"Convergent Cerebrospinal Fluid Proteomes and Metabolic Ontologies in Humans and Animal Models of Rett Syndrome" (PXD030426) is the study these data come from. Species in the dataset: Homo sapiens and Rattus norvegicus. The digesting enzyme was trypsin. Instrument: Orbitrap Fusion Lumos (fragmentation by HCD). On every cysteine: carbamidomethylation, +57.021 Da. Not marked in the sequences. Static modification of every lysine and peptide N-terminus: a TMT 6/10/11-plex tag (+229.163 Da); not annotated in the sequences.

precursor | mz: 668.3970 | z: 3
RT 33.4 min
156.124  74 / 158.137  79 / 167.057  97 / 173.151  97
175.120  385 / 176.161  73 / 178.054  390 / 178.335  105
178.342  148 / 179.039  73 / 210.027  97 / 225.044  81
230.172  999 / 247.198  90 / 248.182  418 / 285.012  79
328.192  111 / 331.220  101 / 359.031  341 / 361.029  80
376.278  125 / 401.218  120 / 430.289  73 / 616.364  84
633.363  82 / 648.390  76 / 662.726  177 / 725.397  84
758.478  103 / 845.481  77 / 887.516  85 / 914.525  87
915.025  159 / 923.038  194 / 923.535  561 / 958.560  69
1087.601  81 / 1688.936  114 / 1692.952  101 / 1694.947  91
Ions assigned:
ion	m/z
y1	175.120
y3	401.218
y4	758.478
y5	887.516
y6	958.560
y7	1087.601
b1	331.220
b2	430.289
p-NH3(3+)	662.726
cleaved tag	230.172
ID: TVKEEAEKPER
How sure: 99%
Mods: only the fixed ones
Chemical formula: C79[13C]12H154N19[15N]3O27
Calculated monoisotopic mass: 2002.1667 Da
Explained intensity: 34%
Bond coverage: 8 of 10
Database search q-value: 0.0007
Source protein: Glucosidase 2 subunit beta (PRKCSH, P14314)
Organism: Homo sapiens
Measured neutral mass: 2002.169 Da
Stretches of unproven order: K3-E4, P9-E10